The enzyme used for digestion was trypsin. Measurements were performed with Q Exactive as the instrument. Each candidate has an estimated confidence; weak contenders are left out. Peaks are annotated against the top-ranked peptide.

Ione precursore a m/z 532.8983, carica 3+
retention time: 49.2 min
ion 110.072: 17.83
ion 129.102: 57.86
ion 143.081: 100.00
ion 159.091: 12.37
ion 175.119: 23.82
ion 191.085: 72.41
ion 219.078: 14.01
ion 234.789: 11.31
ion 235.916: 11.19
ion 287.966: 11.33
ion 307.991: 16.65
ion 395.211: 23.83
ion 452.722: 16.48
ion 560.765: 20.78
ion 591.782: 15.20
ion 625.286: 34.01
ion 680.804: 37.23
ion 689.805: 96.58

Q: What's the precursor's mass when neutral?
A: 1595.673 Da [(m/z − 1.00728) × 3].

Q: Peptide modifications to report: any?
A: Yes: deamidation on N7.

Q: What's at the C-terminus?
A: R, arginine.

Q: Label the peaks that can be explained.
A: 175.12 = y(1), 395.21 = y(6) 2+, 452.72 = y(7) 2+, 560.77 = y(9) 2+, 625.29 = y(10) 2+, 689.81 = y(11) 2+, 219.08 = b(2), 680.80 = y(11)-H2O 2+, 191.09 = a(2)

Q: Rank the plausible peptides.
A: SMEETDN(+0.98)EREISR
Assignment confidence: 0.98

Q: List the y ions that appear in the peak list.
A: y1, y6, y7, y9, y10 and y11.

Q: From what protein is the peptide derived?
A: Uncharacterized protein (C4B63_2g732, A0A2V2W4N8, Trypanosoma cruzi), residues 276 to 288; number of other genes with the same peptide: 3.